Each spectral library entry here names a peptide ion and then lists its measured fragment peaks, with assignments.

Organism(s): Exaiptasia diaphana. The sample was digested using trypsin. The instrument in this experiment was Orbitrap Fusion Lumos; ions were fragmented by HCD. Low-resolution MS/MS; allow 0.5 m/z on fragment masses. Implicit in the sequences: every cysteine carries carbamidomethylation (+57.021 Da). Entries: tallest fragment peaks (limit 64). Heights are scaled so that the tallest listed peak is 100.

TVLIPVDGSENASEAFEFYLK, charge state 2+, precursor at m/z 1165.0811
120.02 7 F immonium
129.12 6 y1-H2O
130.09 5
136.04 6 Y immonium
147.19 4 y1
169.16 15
173.10 28 a2
197.15 8
199.25 13
201.14 100 b2
202.08 8
234.21 5
260.22 9 y2
269.24 10
312.18 8
314.26 91 b3
315.18 15
344.17 4
369.19 6
399.29 6 a4
423.23 8 y3
427.30 8 b4
456.32 6
557.30 4
564.25 4
570.34 11 y4
571.35 5 y4 13C
585.36 6
587.27 5
675.22 5
682.43 5 y5-NH3
699.37 13 y5
742.55 4
770.36 11
829.29 5
846.48 10 y6
847.48 6 y6 13C
890.67 5
917.52 14 y7
918.48 6 y7 13C
943.44 7
944.35 5
951.89 17 y17²⁺
952.49 15
953.15 7
959.49 5
968.42 5
986.53 6
1008.46 6 y18²⁺
1028.64 4 y8-H2O
1046.65 10 y8
1047.50 6 y8 13C
1057.55 7
1058.55 8
1107.84 5
1133.73 30 y9
1134.65 9 y9 13C
1204.54 12 y10
1205.60 6 y10 13C
1318.69 12 y11
1319.77 7 y11 13C
1591.74 5 y14
1592.86 5 y14 13C
1902.96 6 y17
Confidence in the match: 99%

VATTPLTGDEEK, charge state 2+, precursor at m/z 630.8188
129.20 33 y1-H2O
130.21 14
143.18 25 a2
147.15 15 y1
157.18 8
171.19 28 b2
173.17 15
175.19 36
183.26 8
185.16 20
201.17 9
226.20 12
227.19 10
228.18 9
239.24 11
240.27 8
243.21 15
254.25 11 b3-H2O
256.20 9
258.27 8 y2-H2O
259.19 11 y2-NH3
260.25 18
272.21 13 b3
284.27 8
327.25 8
337.28 7
355.25 20 b4-H2O
371.28 8
372.19 31
385.27 8
445.05 36 y8²⁺
484.36 8
485.32 8
486.38 9
514.51 8
515.35 7
528.04 17
545.51 11
551.46 8
572.57 13
573.68 9
577.34 11 y5
603.57 7
612.63 14
613.45 18
621.70 14
622.56 11
633.32 9
678.41 26 y6
791.46 10 y7
807.55 8
843.50 15
844.40 12
864.46 10
888.51 100 y8
889.50 40 y8 13C
987.61 9
989.55 15 y9
990.58 8 y9 13C
1004.60 13
1061.65 15
1085.62 10
1090.58 18 y10
1091.57 10 y10 13C
Confidence in the match: 99%

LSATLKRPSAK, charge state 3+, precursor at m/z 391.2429
110.24 16
120.14 13
129.18 100 y1-H2O
130.16 39
131.14 13
136.12 31
143.16 33
147.16 41 y1
149.08 14
155.14 12
157.09 22
159.08 12
167.15 14
173.13 23 a2
175.17 36
183.15 14 b2-H2O
185.16 16
187.12 17
197.22 13
199.21 12
200.19 18 y2-H2O
201.18 13
214.18 12
215.16 14
226.22 17
242.16 11
244.19 25
275.29 13
297.56 12
303.30 13
304.31 11
313.31 11
321.47 13
327.32 16
338.99 13
342.13 11
345.41 11
355.25 14 b4-H2O
361.33 12
364.35 13
368.65 18
369.48 11
373.20 21 b4
374.09 27
381.47 17
382.35 29
400.38 12 y7²⁺
401.31 12
402.36 12
451.04 29 y8²⁺
469.36 11
477.56 11
485.25 13
486.40 16 b5 or y9²⁺
488.43 13
516.39 13
521.32 15
529.94 23 y10²⁺
530.56 23
617.42 13
642.44 15
644.49 25
686.51 17 y6
799.56 11 y7
Confidence in the match: 99%

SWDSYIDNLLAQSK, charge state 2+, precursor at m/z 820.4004
120.05 54
129.05 38 y1-H2O
130.07 34
132.02 20
136.10 47 Y immonium
147.20 27 y1
159.03 28 W immonium
175.11 27
183.17 20
185.15 21
187.12 34
201.09 25
212.14 18
217.14 20 y2-NH3
229.10 18
230.20 19
246.12 100 a2
248.19 25
274.19 71 b2
284.21 19
302.14 20
311.27 17
343.14 21
389.14 43 b3
442.22 24
447.32 78
458.21 35 b4-H2O
476.24 19 b4
507.27 23
542.70 19
546.39 52 y5
556.33 23
593.25 21
612.45 18
631.85 19
641.38 18 y6-H2O
669.44 29
670.61 17
673.46 19
675.29 20
691.45 32
725.52 22
758.52 18
773.48 32 y7
788.65 23
802.52 24
803.46 19
804.54 29
837.37 18
851.67 19
888.51 66 y8
889.48 22 y8 13C
910.29 19
911.70 18
917.52 22
920.53 18
961.71 18
1001.60 59 y9
1002.54 27 y9 13C
1032.63 27
1145.65 33
1164.68 35 y10
1251.64 30 y11
1366.69 32 y12
Confidence in the match: 99%

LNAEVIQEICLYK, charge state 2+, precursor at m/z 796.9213
120.17 77
129.15 59 y1-H2O
130.12 39
136.12 74 Y immonium
143.17 27
147.17 31 y1
159.11 38
171.25 26
173.13 36
175.10 85
183.17 47
185.16 39
186.17 34
187.19 26
199.22 38
201.19 47
211.20 38 b2-NH3
227.20 25
228.17 65 b2
242.19 50
244.16 33
260.16 24
286.23 24
288.20 27
296.23 26
299.21 43 b3
300.22 27
306.24 35
310.19 30 y2
315.25 34
345.20 27
353.55 25
371.21 26
373.31 26
383.27 31
387.19 27
411.22 25 b4-NH3
414.23 33
423.30 24 y3
428.30 29 b4
472.35 29
513.39 28
583.42 65 y4 or y9²⁺
584.38 58
585.33 30
609.44 23
658.36 25
696.47 32 y5
706.49 100
707.50 35
807.61 26
819.51 29
825.38 33 y6
880.59 25 b8-NH3
890.57 35
936.47 28 y7-NH3
953.53 56 y7
954.52 23 y7 13C
1032.52 30
1066.64 72 y8
1067.64 39 y8 13C
1110.68 33
1165.73 37 y9
1166.68 23 y9 13C
Confidence in the match: 99%